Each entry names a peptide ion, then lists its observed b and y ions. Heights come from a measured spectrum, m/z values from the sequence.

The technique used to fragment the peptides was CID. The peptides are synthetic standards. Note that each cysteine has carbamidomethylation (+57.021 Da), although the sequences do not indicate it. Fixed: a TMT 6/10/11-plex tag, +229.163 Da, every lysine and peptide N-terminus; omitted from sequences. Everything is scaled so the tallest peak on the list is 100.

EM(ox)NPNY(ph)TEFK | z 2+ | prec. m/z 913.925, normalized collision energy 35
359.213:28% = b1
376.276:27% = y1
506.248:17% = b2
523.344:40% = y2
555.757:2% = y6²⁺
604.284:5% = y7²⁺
620.291:40% = b3
652.387:12% = y3
661.305:1% = y8²⁺
717.344:3% = b4
734.823:2% = y9²⁺
753.434:23% = y4
831.387:7% = b5
996.464:10% = y5
1074.417:10% = b6
1110.507:12% = y6
1175.464:2% = b7
1207.560:100% = y7
1304.507:31% = b8
1321.603:33% = y8
1451.575:19% = b9
1468.638:12% = y9

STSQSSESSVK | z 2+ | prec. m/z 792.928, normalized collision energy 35
317.202:14% = b1
376.276:100% = y1
418.250:21% = b2
433.245:5% = y6²⁺
475.344:26% = y2
476.761:7% = y7²⁺
505.282:21% = b3
540.790:2% = y8²⁺
562.376:26% = y3
584.306:2% = y9²⁺
633.341:51% = b4
634.830:5% = y10²⁺
649.408:84% = y4
720.373:42% = b5
778.451:53% = y5
807.405:14% = b6
865.483:58% = y6
936.447:84% = b7
952.515:74% = y7
1023.479:40% = b8
1080.573:26% = y8
1110.511:37% = b9
1167.605:33% = y9
1209.580:49% = b10
1268.653:58% = y10

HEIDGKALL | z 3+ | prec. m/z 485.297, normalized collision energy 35
245.186:8% = y2
305.182:25% = b3²⁺
362.695:33% = b4²⁺
423.268:17% = y6²⁺
496.272:17% = b2
569.835:42% = b6²⁺
605.353:100% = b7²⁺
609.356:17% = b3
661.895:33% = b8²⁺
730.502:8% = y5
845.529:8% = y6

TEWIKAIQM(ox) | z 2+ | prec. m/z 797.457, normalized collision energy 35
294.112:2% = y2
331.218:3% = b1
460.260:15% = b2
478.233:1% = y4
558.845:17% = b5²⁺
594.363:38% = b6²⁺
646.340:10% = b3
650.905:84% = b7²⁺
714.934:100% = b8²⁺
759.424:14% = b4
835.491:9% = y5
948.575:6% = y6
1116.682:8% = b5
1134.654:10% = y7
1187.719:7% = b6
1263.697:4% = y8
1300.803:18% = b7
1428.861:1% = b8

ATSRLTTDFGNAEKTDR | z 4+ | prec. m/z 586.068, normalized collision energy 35
175.119:4% = y1
323.198:3% = b4²⁺
374.729:12% = y4²⁺
379.740:2% = b5²⁺
430.264:6% = b6²⁺
439.251:3% = y5²⁺
474.769:4% = y6²⁺
480.787:4% = b7²⁺
489.287:4% = b3
531.791:2% = y7²⁺
538.301:100% = b8²⁺
560.301:16% = y8²⁺
566.295:2% = y13³⁺
611.835:10% = b9²⁺
618.329:1% = y14³⁺
633.836:84% = y9²⁺
640.346:8% = b10²⁺
645.388:3% = b4
651.026:5% = b14³⁺
684.709:3% = b15³⁺
691.349:19% = y10²⁺
697.367:14% = b11²⁺
723.051:80% = b16³⁺
732.886:5% = b12²⁺
741.873:15% = y11²⁺
748.451:1% = y4
758.472:3% = b5
792.397:17% = y12²⁺
797.407:8% = b13²⁺
848.939:4% = y13²⁺
859.520:2% = b6
1075.594:3% = b8

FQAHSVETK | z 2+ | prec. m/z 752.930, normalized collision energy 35
376.276:32% = y1
377.239:60% = b1
400.716:3% = b5²⁺
450.250:1% = b6²⁺
465.266:9% = y6²⁺
477.323:100% = y2
505.297:89% = b2
564.814:3% = y8²⁺
565.296:4% = b8²⁺
576.334:72% = b3
606.366:64% = y3
705.434:60% = y4
713.393:65% = b4
792.466:87% = y5
800.425:27% = b5
899.494:17% = b6
929.525:63% = y6
1000.562:32% = y7
1028.536:28% = b7
1128.621:11% = y8
1129.584:44% = b8

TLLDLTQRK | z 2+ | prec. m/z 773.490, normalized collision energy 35
331.218:12% = b1
376.276:86% = y1
437.787:40% = y5²⁺
444.302:17% = b2
495.301:4% = y6²⁺
532.377:4% = y2
551.843:2% = y7²⁺
557.386:14% = b3
585.856:10% = b8²⁺
608.385:5% = y8²⁺
660.435:6% = y3
672.413:100% = b4
761.483:6% = y4
785.497:6% = b5
874.567:81% = y5
886.545:5% = b6
989.594:16% = y6
1014.603:3% = b7
1102.678:13% = y7
1170.704:13% = b8
1215.762:12% = y8

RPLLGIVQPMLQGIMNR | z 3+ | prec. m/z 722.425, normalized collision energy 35
289.162:1% = y2
383.760:8% = b5²⁺
386.271:2% = b1
420.202:4% = y3
440.303:11% = b6²⁺
481.749:2% = y8²⁺
489.837:28% = b7²⁺
530.276:16% = y9²⁺
533.286:3% = y4
553.866:100% = b8²⁺
590.308:18% = y5
594.305:1% = y10²⁺
602.392:10% = b9²⁺
667.913:20% = b10²⁺
700.381:7% = y12²⁺
709.492:2% = b4
766.514:5% = b5
788.484:13% = b12²⁺
816.995:7% = b13²⁺
831.451:15% = y7
873.537:3% = b14²⁺
879.598:10% = b6
939.057:2% = b15²⁺
962.491:7% = y8
978.666:17% = b7
996.078:5% = b16²⁺
1059.544:60% = y9
1106.725:18% = b8
1187.602:6% = y10
1286.671:1% = y11